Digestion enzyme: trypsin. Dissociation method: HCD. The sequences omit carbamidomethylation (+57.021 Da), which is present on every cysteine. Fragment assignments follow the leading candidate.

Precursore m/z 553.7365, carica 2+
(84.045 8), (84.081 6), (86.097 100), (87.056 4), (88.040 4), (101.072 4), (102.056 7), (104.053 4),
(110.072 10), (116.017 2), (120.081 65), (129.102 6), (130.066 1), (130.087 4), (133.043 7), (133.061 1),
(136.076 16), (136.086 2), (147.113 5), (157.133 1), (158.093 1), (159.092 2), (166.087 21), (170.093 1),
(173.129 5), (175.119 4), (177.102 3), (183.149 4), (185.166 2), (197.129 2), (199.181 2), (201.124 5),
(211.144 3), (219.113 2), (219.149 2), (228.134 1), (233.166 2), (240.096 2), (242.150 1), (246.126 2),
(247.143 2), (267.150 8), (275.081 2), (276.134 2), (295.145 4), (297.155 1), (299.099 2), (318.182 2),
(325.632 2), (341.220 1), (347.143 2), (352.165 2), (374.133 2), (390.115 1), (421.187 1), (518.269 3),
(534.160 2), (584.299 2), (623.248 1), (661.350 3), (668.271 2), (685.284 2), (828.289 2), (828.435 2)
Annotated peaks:
m/z 166.087: y1 +F
m/z 295.145: b2 +FF
m/z 352.165: b3 +G
m/z 668.271: b6 +SDN
m/z 828.289: b7 +C
m/z 421.187: b4-H2O
m/z 267.150: a2
m/z 275.081: NC internal
m/z 374.133: GSDN internal
m/z 86.097: immonium L/I
m/z 87.056: immonium N
m/z 88.040: immonium D
m/z 120.081: immonium F
m/z 133.043: immonium C(cam)
Plausible peptides:
#1 FFGSDNCIF, 0.95
Mods: only the fixed ones
Formula: C51H67N11O15S
Precursor error: +4.1 ppm
Cleavages seen: 5 of 8
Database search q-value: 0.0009
Precursor neutral mass: 1105.458 Da